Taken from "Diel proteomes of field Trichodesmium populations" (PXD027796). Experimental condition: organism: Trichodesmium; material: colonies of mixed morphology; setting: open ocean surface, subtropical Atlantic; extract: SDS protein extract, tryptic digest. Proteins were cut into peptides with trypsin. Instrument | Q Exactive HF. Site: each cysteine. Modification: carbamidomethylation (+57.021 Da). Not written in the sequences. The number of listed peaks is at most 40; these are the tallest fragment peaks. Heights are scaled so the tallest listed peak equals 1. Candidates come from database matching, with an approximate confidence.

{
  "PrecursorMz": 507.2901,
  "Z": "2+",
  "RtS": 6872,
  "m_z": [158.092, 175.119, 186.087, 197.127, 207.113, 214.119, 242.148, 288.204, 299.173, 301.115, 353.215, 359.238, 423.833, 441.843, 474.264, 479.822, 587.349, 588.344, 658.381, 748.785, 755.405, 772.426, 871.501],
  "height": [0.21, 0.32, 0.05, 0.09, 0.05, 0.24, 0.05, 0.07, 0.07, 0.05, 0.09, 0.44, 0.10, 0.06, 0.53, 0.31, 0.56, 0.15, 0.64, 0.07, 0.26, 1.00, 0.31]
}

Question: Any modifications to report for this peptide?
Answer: None.

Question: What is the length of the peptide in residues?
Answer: 10 residues in total.

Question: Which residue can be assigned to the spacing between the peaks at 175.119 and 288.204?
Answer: The step is 113.085; leucine or isoleucine (L/I) has residue mass 113.084 and matches it.

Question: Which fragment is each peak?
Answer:
mz,ion
158.092,y1-NH3+
175.119,y1+
186.087,NA internal
214.119,VN internal
242.148,b3+
288.204,y2+
359.238,y3+
474.264,y4+
587.349,y5+
658.381,y6+
755.405,y7-NH3+
772.426,y7+
871.501,y8+

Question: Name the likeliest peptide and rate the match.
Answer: AAVNALDALR (prob. 99%)